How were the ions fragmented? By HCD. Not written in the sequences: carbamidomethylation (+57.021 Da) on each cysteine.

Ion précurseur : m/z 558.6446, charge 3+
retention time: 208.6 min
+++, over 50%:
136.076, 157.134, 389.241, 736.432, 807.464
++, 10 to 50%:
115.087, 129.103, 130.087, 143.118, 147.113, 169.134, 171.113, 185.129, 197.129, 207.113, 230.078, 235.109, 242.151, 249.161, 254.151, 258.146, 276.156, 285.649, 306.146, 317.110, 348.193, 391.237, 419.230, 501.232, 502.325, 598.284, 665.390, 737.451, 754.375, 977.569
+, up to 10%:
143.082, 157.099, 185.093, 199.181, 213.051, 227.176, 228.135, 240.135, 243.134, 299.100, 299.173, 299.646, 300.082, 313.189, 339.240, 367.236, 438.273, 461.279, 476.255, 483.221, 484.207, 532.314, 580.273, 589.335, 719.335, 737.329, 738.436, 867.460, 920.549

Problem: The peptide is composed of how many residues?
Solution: Residue count: 16.

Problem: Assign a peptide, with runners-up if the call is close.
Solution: ALNDSPVGLAAYILEK
Est. probability: 99%
Other contenders: none

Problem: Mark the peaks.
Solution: 115.087 int AA-CO, 129.103 y1-H2O, 130.087 y1-NH3, 136.076 imm(Y), 143.082 int AA, 143.118 int GL-CO, 147.113 y1, 157.099 int VG, 157.134 a2, 169.134 int PV-CO, 171.113 int GL, 185.093 int SP, 185.129 b2, 197.129 int PV, 199.181 int IL-CO, 207.113 int AY-CO, 227.176 int IL, 228.135 int LN, 230.078 int ND, 235.109 int AY, 242.151 int GLA, 243.134 int LE, 254.151 int PVG, 258.146 y2-H2O, 276.156 y2, 299.100 int NDS-H2O, 299.173 b3, 306.146 int AAY, 313.189 int GLAA, 317.110 int NDS, 348.193 int AYI, 367.236 int PVGL, 389.241 y3, 419.230 int LAAY, 438.273 int PVGLA, 461.279 int AYIL, 483.221 b5-H2O, 484.207 b5-NH3, 501.232 b5, 502.325 y4, 580.273 b6-H2O, 598.284 b6, 665.390 y5, 736.432 y6, 754.375 b8, 807.464 y7, 867.460 b9, 920.549 y8, 977.569 y9

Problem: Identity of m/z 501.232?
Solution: At m/z 501.232 the ion is b5, which denotes the first 5 residues (ALNDS), charge 1+.

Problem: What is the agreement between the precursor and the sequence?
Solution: The m/z calculates to 558.6418, so the error is +5.0 ppm.

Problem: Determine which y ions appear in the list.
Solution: y1, y2, y3, y4, y5, y6, y7, y8 and y9.

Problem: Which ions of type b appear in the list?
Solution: b2, b3, b5, b6, b8 and b9.